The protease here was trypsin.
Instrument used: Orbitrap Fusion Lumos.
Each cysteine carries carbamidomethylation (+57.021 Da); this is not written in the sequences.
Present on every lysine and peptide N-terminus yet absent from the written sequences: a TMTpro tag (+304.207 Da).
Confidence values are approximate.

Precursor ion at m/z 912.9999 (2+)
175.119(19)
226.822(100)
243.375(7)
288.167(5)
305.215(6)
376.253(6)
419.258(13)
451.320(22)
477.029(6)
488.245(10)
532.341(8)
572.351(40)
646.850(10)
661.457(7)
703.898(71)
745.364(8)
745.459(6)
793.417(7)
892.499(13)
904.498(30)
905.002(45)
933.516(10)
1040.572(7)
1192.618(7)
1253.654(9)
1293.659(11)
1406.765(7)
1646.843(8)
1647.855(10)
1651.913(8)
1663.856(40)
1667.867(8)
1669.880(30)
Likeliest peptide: NLTCVFVDNGLLR
Certainty: 0.99
Modified residues: only the fixed ones; Chemical formula: C74[13C]7H134N20[15N]2O23S; Precursor error: -2.0 ppm; Matched intensity: 38%; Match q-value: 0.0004; Residues the ladder does not order: F6-D8, N9-L12
Peak annotations:
175.119(19) [y1+]
226.822(100) [none]
243.375(7) [none]
288.167(5) [none]
305.215(6) [tag ion]
376.253(6) [none]
419.258(13) [b1+]
451.320(22) [none]
477.029(6) [none]
488.245(10) [none]
532.341(8) [b2+]
572.351(40) [y5+]
646.850(10) [none]
661.457(7) [none]
703.898(71) [none]
745.364(8) [none]
745.459(6) [none]
793.417(7) [b4+]
892.499(13) [b5+]
904.498(30) [precursor-NH3++]
905.002(45) [precursor-NH3++ 13C]
933.516(10) [y8+]
1040.572(7) [none]
1192.618(7) [y10+]
1253.654(9) [b8+]
1293.659(11) [y11+]
1406.765(7) [y12+]
1646.843(8) [none]
1647.855(10) [none]
1651.913(8) [none]
1663.856(40) [none]
1667.867(8) [none]
1669.880(30) [none]